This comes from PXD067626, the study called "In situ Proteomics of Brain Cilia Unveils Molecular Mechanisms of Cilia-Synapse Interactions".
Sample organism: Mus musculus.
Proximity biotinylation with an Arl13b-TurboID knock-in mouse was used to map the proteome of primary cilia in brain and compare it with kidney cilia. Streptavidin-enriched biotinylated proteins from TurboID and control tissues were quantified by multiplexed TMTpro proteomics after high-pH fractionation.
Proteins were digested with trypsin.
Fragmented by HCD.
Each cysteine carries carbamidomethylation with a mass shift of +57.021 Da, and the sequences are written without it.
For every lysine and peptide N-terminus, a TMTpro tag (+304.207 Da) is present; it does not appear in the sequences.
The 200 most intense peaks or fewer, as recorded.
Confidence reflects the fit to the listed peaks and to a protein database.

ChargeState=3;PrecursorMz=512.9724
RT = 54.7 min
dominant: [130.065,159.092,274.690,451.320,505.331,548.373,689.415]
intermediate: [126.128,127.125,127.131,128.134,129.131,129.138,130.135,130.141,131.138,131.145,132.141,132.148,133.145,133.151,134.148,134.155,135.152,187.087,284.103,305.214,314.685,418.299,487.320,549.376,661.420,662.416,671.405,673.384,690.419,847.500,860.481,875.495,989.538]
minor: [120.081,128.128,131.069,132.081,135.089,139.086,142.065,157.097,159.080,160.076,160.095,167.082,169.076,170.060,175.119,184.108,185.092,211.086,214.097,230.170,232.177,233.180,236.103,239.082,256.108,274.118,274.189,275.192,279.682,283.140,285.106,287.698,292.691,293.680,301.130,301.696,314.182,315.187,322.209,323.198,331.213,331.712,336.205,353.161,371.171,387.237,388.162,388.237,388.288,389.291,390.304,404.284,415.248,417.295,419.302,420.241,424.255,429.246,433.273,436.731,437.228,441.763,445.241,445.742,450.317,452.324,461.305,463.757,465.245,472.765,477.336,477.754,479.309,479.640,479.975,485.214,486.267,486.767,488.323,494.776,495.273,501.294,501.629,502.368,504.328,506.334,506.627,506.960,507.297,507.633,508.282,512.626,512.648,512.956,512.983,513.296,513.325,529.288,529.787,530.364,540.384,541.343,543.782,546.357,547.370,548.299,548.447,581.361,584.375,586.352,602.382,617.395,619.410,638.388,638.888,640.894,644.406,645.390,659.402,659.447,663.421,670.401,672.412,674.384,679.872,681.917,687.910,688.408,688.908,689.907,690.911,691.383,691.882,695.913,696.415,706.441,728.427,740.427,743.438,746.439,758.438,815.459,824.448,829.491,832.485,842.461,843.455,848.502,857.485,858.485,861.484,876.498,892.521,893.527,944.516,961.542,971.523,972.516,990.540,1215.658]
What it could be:
1) LSPSWNPK	almost certain, 98%
PTMs: only the fixed ones | Chemical formula: C59[13C]14H115N13[15N]4O18 | Theoretical neutral mass: 1535.8957 Da | Share of listed intensity explained: 75% | Cleavages seen: 7 of 7 | Protein match: Autophagy-related protein 2 homolog B (Atg2b, Q80XK6) | Protein positions: 254-261 | Residues whose order the peaks leave open: none
Fragment assignments: 451.320 y1 +K | 548.373 y2 +P | 274.690 y2 2+ | 662.416 y3 +N | 331.712 y3 2+ | 418.299 b1 +L | 505.331 b2 +S | 602.382 b3 +P | 689.415 b4 +S | 875.495 b5 +W | 989.538 b6 +N | 530.364 y2-H2O | 644.406 y3-H2O | 645.390 y3-NH3 | 323.198 y3-NH3 2+ | 508.282 y6-NH3 2+ | 487.320 b2-H2O | 584.375 b3-H2O | 671.405 b4-H2O | 857.485 b5-H2O | 971.523 b6-H2O | 390.304 a1 | 477.336 a2 | 661.420 a4 | 847.500 a5 | 961.542 a6 | 507.297 precursor-NH3 3+ | 157.097 int. SP-CO | 167.082 int. SP-H2O | 185.092 int. SP | 256.108 int. SW-H2O | 274.118 int. SW | 301.130 int. WN | 353.161 int. PSW-H2O | 371.171 int. PSW | 388.162 int. SWN | 485.214 int. PSWN | 159.092 imm(W) | 305.214 whole tag | 126.128 reporter | 127.125 reporter | 127.131 reporter | 128.128 reporter | 128.134 reporter | 129.131 reporter | 129.138 reporter | 130.135 reporter | 130.141 reporter | 131.138 reporter | 131.145 reporter | 132.141 reporter | 132.148 reporter | 133.145 reporter | 133.151 reporter | 134.148 reporter | 134.155 reporter | 135.152 reporter | 160.095 imm(W) 13C | 275.192 y2 2+ 13C | 419.302 b1 13C | 452.324 y1 13C | 488.323 b2-H2O 13C | 506.334 b2 13C | 507.633 precursor-NH3 3+ 13C | 549.376 y2 13C | 663.421 y3 13C | 672.412 b4-H2O 13C | 690.419 b4 13C | 848.502 a5 13C | 858.485 b5-H2O 13C | 876.498 b5 13C | 990.540 b6 13C